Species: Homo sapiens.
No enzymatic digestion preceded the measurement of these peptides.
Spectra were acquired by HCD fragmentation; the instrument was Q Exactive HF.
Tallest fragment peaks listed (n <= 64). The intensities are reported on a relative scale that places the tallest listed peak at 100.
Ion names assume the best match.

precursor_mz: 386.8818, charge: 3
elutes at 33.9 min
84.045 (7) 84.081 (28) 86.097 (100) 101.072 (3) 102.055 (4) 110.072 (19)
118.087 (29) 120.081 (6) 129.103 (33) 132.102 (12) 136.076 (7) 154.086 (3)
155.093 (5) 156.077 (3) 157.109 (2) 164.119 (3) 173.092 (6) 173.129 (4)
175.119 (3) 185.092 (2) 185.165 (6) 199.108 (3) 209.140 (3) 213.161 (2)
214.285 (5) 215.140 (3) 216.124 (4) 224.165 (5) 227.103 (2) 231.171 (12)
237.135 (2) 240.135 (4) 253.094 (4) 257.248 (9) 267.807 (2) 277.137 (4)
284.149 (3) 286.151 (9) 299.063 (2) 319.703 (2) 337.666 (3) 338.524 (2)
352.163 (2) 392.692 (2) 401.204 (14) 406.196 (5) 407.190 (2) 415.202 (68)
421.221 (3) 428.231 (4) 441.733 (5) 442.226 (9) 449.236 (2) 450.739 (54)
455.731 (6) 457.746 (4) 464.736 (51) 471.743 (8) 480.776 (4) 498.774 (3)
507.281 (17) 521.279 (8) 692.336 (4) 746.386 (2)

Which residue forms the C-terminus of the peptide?
That is valine (V).

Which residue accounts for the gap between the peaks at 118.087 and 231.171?
The spacing comes out at 113.084. That corresponds to leucine or isoleucine (L/I), residue mass 113.084.

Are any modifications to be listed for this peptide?
No modification to report.

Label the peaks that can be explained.
y1 +V 118.087
y2 +L 231.171
b2 +RE 286.151
b5 +YKD 692.336
b6^2 +H 415.202
b7^2 +V 464.736
b8^2 +L 521.279
y2-18 213.161
b5-18^2 337.666
b6-18^2 406.196
b7-18^2 455.731
a3 421.221
internal HV-28 209.140
internal HV 237.135
internal DH 253.094
internal DHV 352.163
internal YKD 407.190
Imm-E-18 84.045
Imm-K-17 84.081
Imm-L/I 86.097
Imm-E 102.055
Imm-H 110.072
Imm-Y 136.076

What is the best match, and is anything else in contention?
  REYKDHVLV [99%]

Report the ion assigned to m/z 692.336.
The ion observed at m/z 692.336 is b5. It represents the first 5 residues (REYKD), charge 1+.

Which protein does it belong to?
General transcription factor 3C polypeptide 1 (GTF3C1, Q12789), residues 1457 to 1465.

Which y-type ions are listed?
y1 and y2.

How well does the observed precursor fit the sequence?
A theoretical m/z of 386.8804 puts the error at +3.7 ppm.